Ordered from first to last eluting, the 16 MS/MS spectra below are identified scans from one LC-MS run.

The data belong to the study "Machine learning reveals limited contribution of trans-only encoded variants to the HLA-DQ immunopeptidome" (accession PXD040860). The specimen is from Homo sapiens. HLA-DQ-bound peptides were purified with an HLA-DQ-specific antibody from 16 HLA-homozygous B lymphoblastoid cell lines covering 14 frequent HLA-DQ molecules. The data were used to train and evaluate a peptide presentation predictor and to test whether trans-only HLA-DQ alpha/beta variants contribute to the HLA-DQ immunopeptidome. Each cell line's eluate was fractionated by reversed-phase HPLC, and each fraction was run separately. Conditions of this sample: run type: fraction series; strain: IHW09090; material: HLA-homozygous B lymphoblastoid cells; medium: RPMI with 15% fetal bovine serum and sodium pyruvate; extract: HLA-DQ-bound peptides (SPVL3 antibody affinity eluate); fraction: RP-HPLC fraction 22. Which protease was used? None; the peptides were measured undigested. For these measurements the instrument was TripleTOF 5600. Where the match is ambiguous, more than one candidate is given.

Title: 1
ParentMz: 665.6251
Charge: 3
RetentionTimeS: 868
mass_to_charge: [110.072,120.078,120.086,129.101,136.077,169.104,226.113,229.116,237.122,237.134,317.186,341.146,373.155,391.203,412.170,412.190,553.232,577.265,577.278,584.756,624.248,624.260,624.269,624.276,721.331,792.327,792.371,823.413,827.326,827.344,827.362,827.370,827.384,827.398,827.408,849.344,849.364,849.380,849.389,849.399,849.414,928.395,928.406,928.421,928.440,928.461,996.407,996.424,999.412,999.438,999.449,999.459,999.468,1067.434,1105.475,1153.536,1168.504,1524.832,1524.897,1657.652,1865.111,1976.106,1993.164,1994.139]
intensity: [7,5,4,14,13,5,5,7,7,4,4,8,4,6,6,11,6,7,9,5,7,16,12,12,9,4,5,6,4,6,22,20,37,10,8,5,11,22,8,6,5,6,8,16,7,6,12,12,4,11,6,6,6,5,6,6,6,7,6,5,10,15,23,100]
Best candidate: APQDPDPAGM(+15.99)ATYSWSRE - good
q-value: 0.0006; Protein: Interleukin-12 receptor subunit beta-1 (IL12RB1, P42701); Taxon: Homo sapiens
Annotation: [(577.278, "y4"), (827.370, "y6"), (928.421, "y7"), (999.449, "y8"), (412.190, "b4"), (624.260, "b6"), (849.380, "b9"), (996.407, "b10"), (1067.434, "b11"), (1168.504, "b12"), (341.146, "int PQD"), (373.155, "int PAGM(+15.99)"), (136.077, "Imm-Y")]

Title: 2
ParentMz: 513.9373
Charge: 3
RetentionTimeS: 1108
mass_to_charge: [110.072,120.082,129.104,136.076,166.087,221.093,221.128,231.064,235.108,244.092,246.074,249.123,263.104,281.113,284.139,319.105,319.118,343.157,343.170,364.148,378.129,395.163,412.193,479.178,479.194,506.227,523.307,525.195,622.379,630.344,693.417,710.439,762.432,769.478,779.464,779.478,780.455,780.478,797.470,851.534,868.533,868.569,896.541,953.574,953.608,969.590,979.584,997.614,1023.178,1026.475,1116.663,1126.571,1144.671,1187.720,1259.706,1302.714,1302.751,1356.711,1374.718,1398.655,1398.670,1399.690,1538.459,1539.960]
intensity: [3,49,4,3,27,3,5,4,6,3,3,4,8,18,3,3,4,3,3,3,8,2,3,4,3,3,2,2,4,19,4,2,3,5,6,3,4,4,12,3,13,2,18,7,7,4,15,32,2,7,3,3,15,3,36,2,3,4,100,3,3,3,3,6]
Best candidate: RVRGAVASVTFDDF - good
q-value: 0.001; Protein: Major vault protein (MVP, Q14764); Taxon: Homo sapiens
Annotation: [(166.087, "y1"), (281.113, "y2"), (710.439, "b7"), (797.470, "b8"), (896.541, "b9"), (1144.671, "b11"), (1259.706, "b12"), (630.344, "b12++"), (1374.718, "b13"), (263.104, "y2-H2O"), (378.129, "y3-H2O"), (525.195, "y4-H2O"), (523.307, "b5-NH3"), (622.379, "b6-NH3"), (693.417, "b7-NH3"), (779.464, "b8-H2O"), (780.455, "b8-NH3"), (979.584, "b10-H2O"), (1356.711, "b13-H2O"), (769.478, "a8"), (1116.663, "a11"), (221.128, "int TF-CO"), (249.123, "int TF"), (364.148, "int TFD"), (479.178, "int TFDD"), (120.082, "Imm-F")]

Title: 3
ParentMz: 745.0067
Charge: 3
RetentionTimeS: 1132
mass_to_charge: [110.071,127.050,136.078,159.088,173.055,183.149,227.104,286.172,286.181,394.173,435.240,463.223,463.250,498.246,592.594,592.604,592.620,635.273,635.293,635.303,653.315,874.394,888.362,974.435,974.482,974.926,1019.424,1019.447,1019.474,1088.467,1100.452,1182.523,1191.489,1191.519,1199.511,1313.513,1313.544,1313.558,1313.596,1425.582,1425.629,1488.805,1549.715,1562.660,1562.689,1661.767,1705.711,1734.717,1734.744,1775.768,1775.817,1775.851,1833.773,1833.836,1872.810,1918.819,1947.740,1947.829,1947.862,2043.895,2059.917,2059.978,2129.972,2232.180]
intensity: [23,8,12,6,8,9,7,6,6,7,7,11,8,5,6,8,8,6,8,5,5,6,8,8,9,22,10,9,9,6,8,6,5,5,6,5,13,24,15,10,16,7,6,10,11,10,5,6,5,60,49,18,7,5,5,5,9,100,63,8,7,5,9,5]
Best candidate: GDPEVHPQSEDYWGHVNPIG - good
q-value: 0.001; Protein: UDP-glucuronic acid decarboxylase 1 (UXS1, Q8NBZ7); Taxon: Homo sapiens
Annotation: [(286.172, "y3"), (173.055, "b2"), (635.273, "b6"), (1191.489, "b11"), (1734.717, "b15"), (1833.773, "b16"), (1947.829, "b17"), (974.435, "b17++"), (2043.895, "y18-NH3"), (110.071, "Imm-H"), (136.078, "Imm-Y")]

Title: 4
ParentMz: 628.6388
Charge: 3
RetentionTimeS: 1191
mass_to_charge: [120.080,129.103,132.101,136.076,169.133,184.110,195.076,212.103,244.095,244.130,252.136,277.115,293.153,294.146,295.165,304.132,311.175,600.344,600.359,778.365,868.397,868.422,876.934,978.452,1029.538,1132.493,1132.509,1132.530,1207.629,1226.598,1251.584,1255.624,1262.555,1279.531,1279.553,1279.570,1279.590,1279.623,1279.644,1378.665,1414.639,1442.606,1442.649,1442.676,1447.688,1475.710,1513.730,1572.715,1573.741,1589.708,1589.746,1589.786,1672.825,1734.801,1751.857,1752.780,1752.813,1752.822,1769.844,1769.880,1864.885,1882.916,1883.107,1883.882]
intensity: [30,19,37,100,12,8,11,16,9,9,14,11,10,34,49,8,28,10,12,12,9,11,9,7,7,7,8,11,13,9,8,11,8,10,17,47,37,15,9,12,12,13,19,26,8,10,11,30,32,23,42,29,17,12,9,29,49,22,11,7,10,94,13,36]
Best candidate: NPVSEERGKVQDCFYL - good
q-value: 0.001; Protein: Cation-dependent mannose-6-phosphate receptor (M6PR, P20645); Taxon: Homo sapiens
Annotation: [(132.101, "y1"), (295.165, "y2"), (1573.741, "y13"), (1672.825, "y14"), (1769.844, "y15"), (212.103, "b2"), (311.175, "b3"), (1442.676, "b13"), (1589.746, "b14"), (1752.813, "b15"), (778.365, "y13-H2O++"), (1751.857, "y15-H2O"), (1752.822, "y15-NH3"), (876.934, "y15-NH3++"), (195.076, "b2-NH3"), (294.146, "b3-NH3"), (1207.629, "b11-NH3"), (1572.715, "b14-NH3"), (1734.801, "b15-H2O"), (868.397, "b15-NH3++"), (184.110, "a2"), (244.095, "int QD"), (120.080, "Imm-F"), (136.076, "Imm-Y")]

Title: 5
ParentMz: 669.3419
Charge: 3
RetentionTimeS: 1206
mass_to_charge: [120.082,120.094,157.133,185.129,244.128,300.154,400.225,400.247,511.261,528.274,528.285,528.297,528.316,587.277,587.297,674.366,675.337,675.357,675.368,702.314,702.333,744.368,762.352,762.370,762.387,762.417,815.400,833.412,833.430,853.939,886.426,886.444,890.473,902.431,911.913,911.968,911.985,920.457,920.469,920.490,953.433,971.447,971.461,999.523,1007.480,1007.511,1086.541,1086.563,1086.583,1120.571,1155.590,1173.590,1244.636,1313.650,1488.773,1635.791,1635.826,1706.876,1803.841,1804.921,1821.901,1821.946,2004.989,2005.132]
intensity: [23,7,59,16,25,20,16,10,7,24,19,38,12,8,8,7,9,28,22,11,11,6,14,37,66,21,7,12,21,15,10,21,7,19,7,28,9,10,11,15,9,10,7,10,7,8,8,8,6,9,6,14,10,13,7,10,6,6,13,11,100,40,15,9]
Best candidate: AIDAFRPDLSSASFQRPQ - firm
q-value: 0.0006; Protein: TNF receptor-associated factor 1 (TRAF1, Q13077); Taxon: Homo sapiens
Annotation: [(244.128, "y2"), (400.225, "y3"), (528.285, "y4"), (675.357, "y5"), (762.387, "y6"), (833.430, "y7"), (920.457, "y8"), (1007.480, "y9"), (1120.571, "y10"), (1488.773, "y13"), (1635.826, "y14"), (1706.876, "y15"), (853.939, "y15++"), (1821.901, "y16"), (185.129, "b2"), (300.154, "b3"), (674.366, "b6"), (886.444, "b8"), (999.523, "b9"), (1086.563, "b10"), (1173.590, "b11"), (587.297, "b11++"), (1244.636, "b12"), (511.261, "y4-NH3"), (744.368, "y6-H2O"), (815.400, "y7-H2O"), (902.431, "y8-H2O"), (1155.590, "b11-H2O"), (1313.650, "b13-H2O"), (157.133, "a2"), (120.082, "Imm-F")]

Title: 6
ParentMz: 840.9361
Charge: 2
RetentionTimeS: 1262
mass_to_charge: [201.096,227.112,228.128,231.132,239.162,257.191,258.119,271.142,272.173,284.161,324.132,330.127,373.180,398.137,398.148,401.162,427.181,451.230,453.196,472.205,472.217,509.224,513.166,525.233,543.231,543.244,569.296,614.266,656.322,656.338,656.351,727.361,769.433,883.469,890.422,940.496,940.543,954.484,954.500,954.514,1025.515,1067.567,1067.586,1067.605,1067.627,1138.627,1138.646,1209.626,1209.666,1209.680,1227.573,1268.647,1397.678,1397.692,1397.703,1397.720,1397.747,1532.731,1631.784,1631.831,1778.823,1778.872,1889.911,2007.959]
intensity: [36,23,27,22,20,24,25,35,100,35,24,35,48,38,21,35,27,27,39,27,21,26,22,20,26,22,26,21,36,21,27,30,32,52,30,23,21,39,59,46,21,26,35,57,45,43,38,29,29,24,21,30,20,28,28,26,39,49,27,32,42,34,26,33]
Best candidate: AEEAAAALANLSREPAP - firm
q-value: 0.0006; Protein: Protein HGH1 homolog (HGH1, Q9BTY7); Taxon: Homo sapiens
Annotation: [(284.161, "y3"), (569.296, "y5"), (656.338, "y6"), (769.433, "y7"), (883.469, "y8"), (954.500, "y9"), (1067.586, "y10"), (1138.627, "y11"), (1209.666, "y12"), (330.127, "b3"), (401.162, "b4"), (472.205, "b5"), (543.244, "b6"), (614.266, "b7"), (727.361, "b8"), (1025.515, "b11"), (1268.647, "b13"), (1397.703, "b14"), (525.233, "b6-H2O")]

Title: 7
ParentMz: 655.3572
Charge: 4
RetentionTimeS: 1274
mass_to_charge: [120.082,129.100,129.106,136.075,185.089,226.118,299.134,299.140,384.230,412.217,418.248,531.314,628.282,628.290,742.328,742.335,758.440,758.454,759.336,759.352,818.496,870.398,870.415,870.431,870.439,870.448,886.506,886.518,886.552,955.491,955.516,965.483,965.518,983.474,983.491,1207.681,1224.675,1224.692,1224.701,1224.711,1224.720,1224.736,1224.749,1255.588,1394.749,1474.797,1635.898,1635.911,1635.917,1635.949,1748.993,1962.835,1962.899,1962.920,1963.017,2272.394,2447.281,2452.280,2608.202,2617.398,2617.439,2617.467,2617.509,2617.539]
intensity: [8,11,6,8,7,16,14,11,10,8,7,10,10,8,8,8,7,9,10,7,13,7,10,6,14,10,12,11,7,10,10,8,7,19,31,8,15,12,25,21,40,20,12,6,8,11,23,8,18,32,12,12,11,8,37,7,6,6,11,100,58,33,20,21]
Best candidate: (+42.01)-SNRNNNKLPSNLPQLQNLIKRD - good
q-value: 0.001; Protein: Protein SDA1 homolog (SDAD1, Q9NVU7); Taxon: Homo sapiens
Annotation: [(418.248, "y3"), (758.454, "y6"), (886.506, "y7"), (1224.701, "y10"), (1635.917, "y14"), (1748.993, "y15"), (628.282, "b5"), (742.328, "b6"), (870.415, "b7"), (983.491, "b8"), (1207.681, "y10-NH3"), (965.483, "b8-H2O")]

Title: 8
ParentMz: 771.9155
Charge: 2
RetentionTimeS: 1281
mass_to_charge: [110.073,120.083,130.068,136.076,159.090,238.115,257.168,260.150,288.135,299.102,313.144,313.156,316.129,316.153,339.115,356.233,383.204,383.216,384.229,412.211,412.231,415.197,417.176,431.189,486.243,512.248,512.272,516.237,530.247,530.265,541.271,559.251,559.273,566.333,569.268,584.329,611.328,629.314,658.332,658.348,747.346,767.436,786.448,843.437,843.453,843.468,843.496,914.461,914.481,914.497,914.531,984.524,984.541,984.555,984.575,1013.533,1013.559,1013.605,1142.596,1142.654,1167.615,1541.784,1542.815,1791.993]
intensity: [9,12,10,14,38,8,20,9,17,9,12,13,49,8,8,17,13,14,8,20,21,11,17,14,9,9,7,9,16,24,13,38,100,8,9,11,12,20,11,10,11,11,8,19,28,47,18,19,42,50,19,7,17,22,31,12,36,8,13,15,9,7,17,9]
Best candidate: LTWEVAGKVPTGGVE - firm
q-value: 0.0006
Annotation: [(559.273, "y6"), (658.348, "y7"), (786.448, "y8"), (843.453, "y9"), (914.497, "y10"), (1013.559, "y11"), (1142.596, "y12"), (530.265, "b4"), (984.555, "b9"), (541.271, "y6-H2O"), (383.204, "b3-H2O"), (512.248, "b4-H2O"), (611.328, "b5-H2O"), (1542.815, "precursor"), (356.233, "int VAGK"), (415.197, "int WEV"), (417.176, "int TWE"), (159.090, "Imm-W")]

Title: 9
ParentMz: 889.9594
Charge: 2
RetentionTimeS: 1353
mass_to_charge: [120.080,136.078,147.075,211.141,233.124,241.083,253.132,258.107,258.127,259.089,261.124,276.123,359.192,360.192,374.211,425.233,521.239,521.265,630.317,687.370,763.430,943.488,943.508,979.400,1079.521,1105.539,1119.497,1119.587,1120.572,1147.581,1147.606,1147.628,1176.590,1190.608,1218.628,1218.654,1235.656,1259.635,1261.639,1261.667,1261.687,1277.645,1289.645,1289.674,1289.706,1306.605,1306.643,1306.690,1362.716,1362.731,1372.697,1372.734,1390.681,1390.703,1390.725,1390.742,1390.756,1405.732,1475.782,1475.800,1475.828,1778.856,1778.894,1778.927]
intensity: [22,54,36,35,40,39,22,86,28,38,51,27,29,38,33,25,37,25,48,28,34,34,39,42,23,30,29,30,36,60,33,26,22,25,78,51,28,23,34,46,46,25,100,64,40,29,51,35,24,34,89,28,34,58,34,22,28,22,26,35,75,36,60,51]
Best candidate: LPYVADRQGFAATLEQ - firm
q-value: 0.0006; Protein: Ceramide glucosyltransferase (UGCG, Q16739); Taxon: Homo sapiens
Annotation: [(147.075, "y1"), (276.123, "y2"), (1120.572, "y10"), (1306.643, "y12"), (1405.732, "y13"), (211.141, "b2"), (374.211, "b3"), (943.508, "b8"), (1147.581, "b10"), (1218.628, "b11"), (1289.674, "b12"), (1390.703, "b13"), (258.107, "y2-H2O"), (259.089, "y2-NH3"), (1372.697, "b13-H2O"), (1261.667, "a12"), (1362.716, "a13"), (360.192, "int PYV"), (120.080, "Imm-F"), (136.078, "Imm-Y")]

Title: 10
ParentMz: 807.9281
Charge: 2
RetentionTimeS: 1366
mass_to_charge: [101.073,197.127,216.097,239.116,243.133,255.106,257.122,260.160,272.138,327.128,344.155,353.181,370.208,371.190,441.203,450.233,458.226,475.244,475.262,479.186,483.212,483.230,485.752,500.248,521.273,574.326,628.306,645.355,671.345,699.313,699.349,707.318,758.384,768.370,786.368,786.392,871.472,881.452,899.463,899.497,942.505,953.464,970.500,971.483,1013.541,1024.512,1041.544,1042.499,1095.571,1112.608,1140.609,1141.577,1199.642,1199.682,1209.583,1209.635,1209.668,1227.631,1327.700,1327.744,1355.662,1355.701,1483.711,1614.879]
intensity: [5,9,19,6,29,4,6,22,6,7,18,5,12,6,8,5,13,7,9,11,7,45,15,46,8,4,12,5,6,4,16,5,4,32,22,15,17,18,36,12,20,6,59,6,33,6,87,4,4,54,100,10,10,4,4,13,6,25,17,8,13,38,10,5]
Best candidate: RDLDQASLAAVSQQL - firm
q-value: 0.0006; Protein: Talin-1 (TLN1, Q9Y490); Taxon: Homo sapiens
Annotation: [(260.160, "y2"), (475.244, "y4"), (574.326, "y5"), (645.355, "y6"), (272.138, "b2"), (500.248, "b4"), (628.306, "b5"), (699.349, "b6"), (786.368, "b7"), (899.463, "b8"), (450.233, "b8++"), (970.500, "b9"), (485.752, "b9++"), (1041.544, "b10"), (521.273, "b10++"), (1140.609, "b11"), (1227.631, "b12"), (1355.701, "b13"), (243.133, "y2-NH3"), (370.208, "y3-H2O"), (371.190, "y3-NH3"), (458.226, "y4-NH3"), (899.497, "y9-NH3"), (255.106, "b2-NH3"), (483.212, "b4-NH3"), (768.370, "b7-H2O"), (881.452, "b8-H2O"), (953.464, "b9-NH3"), (1024.512, "b10-NH3"), (1209.635, "b12-H2O"), (671.345, "a6"), (758.384, "a7"), (871.472, "a8"), (942.505, "a9"), (1013.541, "a10"), (1112.608, "a11"), (1199.642, "a12"), (1327.700, "a13"), (216.097, "int SQ"), (344.155, "int SQQ")]

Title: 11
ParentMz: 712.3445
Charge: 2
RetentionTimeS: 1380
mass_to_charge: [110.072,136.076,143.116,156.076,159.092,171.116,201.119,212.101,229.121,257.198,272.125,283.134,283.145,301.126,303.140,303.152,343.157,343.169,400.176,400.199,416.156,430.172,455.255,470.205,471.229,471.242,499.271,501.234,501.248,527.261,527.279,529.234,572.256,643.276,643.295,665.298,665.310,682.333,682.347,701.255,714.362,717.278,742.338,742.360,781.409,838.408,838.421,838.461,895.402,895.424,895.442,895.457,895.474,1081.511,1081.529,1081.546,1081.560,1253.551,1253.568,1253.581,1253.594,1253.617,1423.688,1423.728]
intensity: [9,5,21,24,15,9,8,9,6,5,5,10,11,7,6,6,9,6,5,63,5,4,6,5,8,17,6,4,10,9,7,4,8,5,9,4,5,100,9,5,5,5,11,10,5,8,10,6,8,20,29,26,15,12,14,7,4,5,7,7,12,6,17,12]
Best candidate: AVGDWGGVPNAPFH - firm
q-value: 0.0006; Protein: Tartrate-resistant acid phosphatase type 5 (ACP5, P13686); Taxon: Homo sapiens
Annotation: [(156.076, "y1"), (303.140, "y2"), (400.199, "y3"), (471.229, "y4"), (682.333, "y6"), (781.409, "y7"), (838.421, "y8"), (895.442, "y9"), (1081.529, "y10"), (1253.568, "y12"), (171.116, "b2"), (343.157, "b4"), (529.234, "b5"), (643.276, "b7"), (742.360, "b8"), (665.310, "y6-NH3"), (143.116, "a2"), (501.248, "a5"), (714.362, "a8"), (212.101, "int PN"), (272.125, "int VGD"), (416.156, "int GDWG"), (527.261, "int PNAPF"), (110.072, "Imm-H"), (159.092, "Imm-W")]

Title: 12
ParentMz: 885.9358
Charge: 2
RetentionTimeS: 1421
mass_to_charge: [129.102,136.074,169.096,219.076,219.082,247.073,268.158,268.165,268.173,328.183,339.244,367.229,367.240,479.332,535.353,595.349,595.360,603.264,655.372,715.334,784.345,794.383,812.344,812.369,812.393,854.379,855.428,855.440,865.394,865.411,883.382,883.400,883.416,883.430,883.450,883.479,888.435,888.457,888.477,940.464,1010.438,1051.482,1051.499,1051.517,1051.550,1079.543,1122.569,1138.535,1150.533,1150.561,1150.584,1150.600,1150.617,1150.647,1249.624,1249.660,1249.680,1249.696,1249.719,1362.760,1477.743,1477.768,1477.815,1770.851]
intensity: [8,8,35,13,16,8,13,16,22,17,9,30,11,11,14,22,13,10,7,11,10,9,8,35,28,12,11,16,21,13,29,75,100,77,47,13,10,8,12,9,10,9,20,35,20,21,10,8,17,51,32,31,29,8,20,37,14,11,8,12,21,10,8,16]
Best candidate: APKGDEEGVPAVVIDMSG - good
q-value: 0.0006; Protein: Plastin-2 (LCP1, P13796); Taxon: Homo sapiens
Annotation: [(888.457, "y9"), (169.096, "b2"), (784.345, "b8"), (883.416, "b9"), (1051.499, "b11"), (1150.584, "b12"), (1249.660, "b13"), (1477.743, "b15"), (865.411, "b9-H2O"), (1770.851, "precursor"), (268.165, "int VPA")]

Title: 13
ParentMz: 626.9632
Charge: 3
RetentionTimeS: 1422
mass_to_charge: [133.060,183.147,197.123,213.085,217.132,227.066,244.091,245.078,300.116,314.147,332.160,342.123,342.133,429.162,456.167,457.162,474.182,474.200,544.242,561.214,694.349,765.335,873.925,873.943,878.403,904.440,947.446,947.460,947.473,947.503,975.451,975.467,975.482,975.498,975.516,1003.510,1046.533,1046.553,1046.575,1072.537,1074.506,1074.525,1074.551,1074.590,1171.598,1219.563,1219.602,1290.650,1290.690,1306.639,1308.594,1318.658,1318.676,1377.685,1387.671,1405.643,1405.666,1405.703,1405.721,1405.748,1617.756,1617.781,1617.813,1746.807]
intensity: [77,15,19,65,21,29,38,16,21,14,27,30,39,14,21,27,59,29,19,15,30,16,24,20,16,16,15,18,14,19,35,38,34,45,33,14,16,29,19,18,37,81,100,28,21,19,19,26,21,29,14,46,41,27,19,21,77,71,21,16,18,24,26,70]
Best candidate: VPLGEMRGYAPFSPDEN - good
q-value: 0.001; Protein: Semaphorin-7A (SEMA7A, O75326); Taxon: Homo sapiens
Annotation: [(133.060, "y1"), (474.182, "y4"), (561.214, "y5"), (1003.510, "b9"), (1074.551, "b10"), (1171.598, "b11"), (1318.658, "b12"), (1405.703, "b13"), (1617.781, "b15"), (1746.807, "b16"), (873.925, "b16++"), (244.091, "y2-H2O"), (245.078, "y2-NH3"), (456.167, "y4-H2O"), (457.162, "y4-NH3"), (1387.671, "b13-H2O"), (694.349, "b13-H2O++"), (975.516, "a9"), (1046.553, "a10"), (332.160, "int YAP"), (342.133, "int PDE"), (429.162, "int SPDE"), (544.242, "int PFSPD")]

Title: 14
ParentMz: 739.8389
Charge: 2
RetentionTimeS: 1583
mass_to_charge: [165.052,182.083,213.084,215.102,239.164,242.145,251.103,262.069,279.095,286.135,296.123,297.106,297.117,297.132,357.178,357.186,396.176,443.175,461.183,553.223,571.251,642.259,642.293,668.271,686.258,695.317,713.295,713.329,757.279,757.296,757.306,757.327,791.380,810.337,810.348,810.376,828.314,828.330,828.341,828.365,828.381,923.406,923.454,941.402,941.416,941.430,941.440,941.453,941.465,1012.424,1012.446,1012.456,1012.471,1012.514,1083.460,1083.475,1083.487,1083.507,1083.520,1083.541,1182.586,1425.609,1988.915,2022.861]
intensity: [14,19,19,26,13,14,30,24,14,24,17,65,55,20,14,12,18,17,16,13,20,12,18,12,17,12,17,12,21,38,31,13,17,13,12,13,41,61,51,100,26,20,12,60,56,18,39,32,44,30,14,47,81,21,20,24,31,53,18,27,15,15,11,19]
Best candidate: DPDTEQAALAAVDY - firm
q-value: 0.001; Protein: Alpha-2-HS-glycoprotein (AHSG, P12763); Taxon: Bos taurus
Annotation: [(182.083, "y1"), (297.106, "y2"), (396.176, "y3"), (213.084, "b2"), (686.258, "b6"), (757.296, "b7"), (828.341, "b8"), (941.416, "b9"), (1012.456, "b10"), (1083.487, "b11"), (279.095, "y2-H2O"), (810.337, "b8-H2O"), (923.406, "b9-H2O"), (357.178, "int AAVD"), (443.175, "int PDTE")]

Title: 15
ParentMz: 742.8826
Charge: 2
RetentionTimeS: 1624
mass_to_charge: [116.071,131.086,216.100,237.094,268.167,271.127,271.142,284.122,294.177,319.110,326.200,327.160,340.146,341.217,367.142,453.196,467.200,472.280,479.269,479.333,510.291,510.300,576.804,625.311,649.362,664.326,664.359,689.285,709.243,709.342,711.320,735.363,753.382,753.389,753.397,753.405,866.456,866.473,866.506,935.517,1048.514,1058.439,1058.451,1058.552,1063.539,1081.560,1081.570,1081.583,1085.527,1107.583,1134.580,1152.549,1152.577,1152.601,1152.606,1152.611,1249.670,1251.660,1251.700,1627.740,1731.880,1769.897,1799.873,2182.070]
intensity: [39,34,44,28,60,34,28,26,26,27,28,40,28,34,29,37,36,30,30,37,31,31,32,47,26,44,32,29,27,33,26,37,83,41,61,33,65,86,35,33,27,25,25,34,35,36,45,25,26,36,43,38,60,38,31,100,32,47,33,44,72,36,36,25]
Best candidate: GPLLEDGALSQAVSAG - firm
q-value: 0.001; Protein: Protein FAM98A (FAM98A, Q8NCA5); Taxon: Homo sapiens
Annotation: [(268.167, "b3"), (510.291, "b5"), (625.311, "b6"), (753.382, "b8"), (866.456, "b9"), (1081.560, "b11"), (1152.601, "b12"), (1251.660, "b13"), (216.100, "y3-H2O"), (664.326, "b7-H2O"), (735.363, "b8-H2O"), (1063.539, "b11-H2O"), (1134.580, "b12-H2O")]

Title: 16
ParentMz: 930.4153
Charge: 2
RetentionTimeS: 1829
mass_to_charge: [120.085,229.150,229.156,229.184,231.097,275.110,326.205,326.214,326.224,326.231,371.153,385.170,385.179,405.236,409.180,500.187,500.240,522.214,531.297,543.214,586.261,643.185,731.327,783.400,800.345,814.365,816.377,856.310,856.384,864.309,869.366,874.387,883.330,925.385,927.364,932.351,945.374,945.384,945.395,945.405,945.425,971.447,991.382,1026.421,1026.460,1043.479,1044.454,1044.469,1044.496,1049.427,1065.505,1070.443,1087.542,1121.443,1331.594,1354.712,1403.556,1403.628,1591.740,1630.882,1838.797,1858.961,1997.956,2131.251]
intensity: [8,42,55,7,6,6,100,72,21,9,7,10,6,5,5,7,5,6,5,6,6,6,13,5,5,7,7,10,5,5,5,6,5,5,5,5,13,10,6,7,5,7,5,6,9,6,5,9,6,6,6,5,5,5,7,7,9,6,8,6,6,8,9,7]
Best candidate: DPTADDTSAAVTEEMPPL - good
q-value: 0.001
Annotation: [(229.156, "y2"), (326.205, "y3"), (816.377, "y7"), (385.170, "b4"), (945.384, "b10"), (1044.454, "b11"), (1403.556, "b14"), (927.364, "b10-H2O"), (1026.421, "b11-H2O")]